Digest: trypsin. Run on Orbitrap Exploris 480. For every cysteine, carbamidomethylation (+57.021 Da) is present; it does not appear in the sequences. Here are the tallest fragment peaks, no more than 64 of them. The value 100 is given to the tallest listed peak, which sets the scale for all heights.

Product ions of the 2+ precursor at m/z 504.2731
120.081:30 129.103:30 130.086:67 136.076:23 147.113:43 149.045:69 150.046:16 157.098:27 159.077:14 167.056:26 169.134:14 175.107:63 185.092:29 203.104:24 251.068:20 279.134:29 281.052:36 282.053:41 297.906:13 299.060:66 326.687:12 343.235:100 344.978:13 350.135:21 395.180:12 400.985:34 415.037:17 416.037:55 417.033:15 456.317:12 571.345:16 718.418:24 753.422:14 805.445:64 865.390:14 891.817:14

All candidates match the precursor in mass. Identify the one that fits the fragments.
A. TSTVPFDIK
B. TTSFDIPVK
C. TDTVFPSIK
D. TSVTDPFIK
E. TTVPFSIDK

B, namely TTSFDIPVK.

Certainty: very high
Fragment assignments: 120.081 (Imm-F) | 129.103 (y(1)-H2O) | 130.086 (y(1)-NH3) | 147.113 (y(1)) | 175.107 (a(2)) | 185.092 (b(2)-H2O) | 203.104 (b(2)) | 343.235 (y(3)) | 350.135 (internal SFD) | 456.317 (y(4)) | 571.345 (y(5)) | 718.418 (y(6)) | 805.445 (y(7))